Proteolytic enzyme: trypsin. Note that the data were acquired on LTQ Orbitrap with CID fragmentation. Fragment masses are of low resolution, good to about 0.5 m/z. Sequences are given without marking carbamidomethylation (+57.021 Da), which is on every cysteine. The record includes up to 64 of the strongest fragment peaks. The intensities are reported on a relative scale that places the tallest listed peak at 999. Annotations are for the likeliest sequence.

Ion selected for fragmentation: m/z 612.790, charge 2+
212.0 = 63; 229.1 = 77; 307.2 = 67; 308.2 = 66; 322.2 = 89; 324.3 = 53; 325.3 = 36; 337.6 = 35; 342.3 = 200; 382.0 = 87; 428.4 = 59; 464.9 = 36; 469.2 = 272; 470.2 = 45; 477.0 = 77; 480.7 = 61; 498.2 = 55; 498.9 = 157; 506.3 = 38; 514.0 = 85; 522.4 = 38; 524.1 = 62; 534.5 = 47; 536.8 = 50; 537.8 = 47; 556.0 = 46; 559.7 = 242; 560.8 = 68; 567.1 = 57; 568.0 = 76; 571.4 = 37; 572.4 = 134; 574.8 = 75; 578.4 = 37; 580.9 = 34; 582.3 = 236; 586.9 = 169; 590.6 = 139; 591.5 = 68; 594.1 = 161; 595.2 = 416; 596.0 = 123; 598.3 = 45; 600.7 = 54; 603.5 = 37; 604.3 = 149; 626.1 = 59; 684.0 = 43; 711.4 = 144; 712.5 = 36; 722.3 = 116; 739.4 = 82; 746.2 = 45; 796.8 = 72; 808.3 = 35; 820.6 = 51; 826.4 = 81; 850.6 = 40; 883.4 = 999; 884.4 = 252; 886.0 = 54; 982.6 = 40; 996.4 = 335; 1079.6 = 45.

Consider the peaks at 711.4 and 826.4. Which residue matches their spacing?
With a residue mass of 115.0, aspartate (D) matches the gap of 115.0.

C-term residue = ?
R = arginine.

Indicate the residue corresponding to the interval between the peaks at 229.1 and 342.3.
They sit 113.2 apart, and that matches leucine or isoleucine (L/I) (residue mass 113.1).

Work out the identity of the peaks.
322.2  y2 +M(ox)R
469.2  y3 +F
582.3  y4 +L
711.4  y5 +E
826.4  y6 +D
883.4  y7 +G
996.4  y8 +L
498.9  y8^2
229.1  b2 +NN
342.3  b3 +L
808.3  y6-18
324.3  b3-18
470.2  y3 iso1
712.5  y5 iso1
884.4  y7 iso1

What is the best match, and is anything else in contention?
NNLGDELFM(ox)R
Posterior probability: 0.99

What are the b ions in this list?
b2 and b3.

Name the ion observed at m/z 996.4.
m/z 996.4 is labelled y8, which refers to the last 8 residues (LGDELFMR), charge 1+.